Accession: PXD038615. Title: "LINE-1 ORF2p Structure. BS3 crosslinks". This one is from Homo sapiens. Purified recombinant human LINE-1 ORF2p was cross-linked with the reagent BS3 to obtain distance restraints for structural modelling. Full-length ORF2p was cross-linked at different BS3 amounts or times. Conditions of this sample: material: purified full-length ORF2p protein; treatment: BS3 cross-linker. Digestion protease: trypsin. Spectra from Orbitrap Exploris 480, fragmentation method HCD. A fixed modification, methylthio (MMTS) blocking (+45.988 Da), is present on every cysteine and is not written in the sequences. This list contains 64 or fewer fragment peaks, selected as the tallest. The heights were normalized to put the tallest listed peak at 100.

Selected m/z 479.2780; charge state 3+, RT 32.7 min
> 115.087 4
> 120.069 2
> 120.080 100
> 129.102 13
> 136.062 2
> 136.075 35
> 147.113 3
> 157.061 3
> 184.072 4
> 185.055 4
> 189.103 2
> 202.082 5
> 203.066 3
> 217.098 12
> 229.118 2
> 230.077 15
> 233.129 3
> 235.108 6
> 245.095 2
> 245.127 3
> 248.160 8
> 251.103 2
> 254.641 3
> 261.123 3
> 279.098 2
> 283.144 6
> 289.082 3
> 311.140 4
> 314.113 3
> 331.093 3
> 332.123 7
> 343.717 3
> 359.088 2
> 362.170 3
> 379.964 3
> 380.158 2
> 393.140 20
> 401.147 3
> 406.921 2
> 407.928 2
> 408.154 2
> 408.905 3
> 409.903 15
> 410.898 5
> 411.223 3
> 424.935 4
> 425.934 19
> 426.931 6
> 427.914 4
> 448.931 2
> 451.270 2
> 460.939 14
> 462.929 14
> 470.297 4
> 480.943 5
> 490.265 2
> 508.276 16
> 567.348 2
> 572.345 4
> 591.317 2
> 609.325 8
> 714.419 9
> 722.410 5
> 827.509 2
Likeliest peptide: LKLDPFLTPYTK (99%)
Modified residues: none
Calculated mass: 1434.8123 Da
Bond coverage: 8 of 11
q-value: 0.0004
Protein match: LINE-1 retrotransposable element ORF2 protein (O00370)
Taxon: Homo sapiens
Order taken from the database: L1-D4
Labelled peaks: immonium F at 120.080; y1-H2O+ at 129.102; immonium Y at 136.075; y1+ at 147.113; internal LD at 229.118; internal PY-CO at 233.129; internal PF at 245.127; y2+ at 248.160; y4++ at 254.641; internal PY at 261.123; internal TPY at 362.170; y3+ at 411.223; b4+ at 470.297; y4-H2O+ at 490.265; y4+ at 508.276; b5+ at 567.348; y5-H2O+ at 591.317; y5+ at 609.325; b6+ at 714.419; y6+ at 722.410; b7+ at 827.509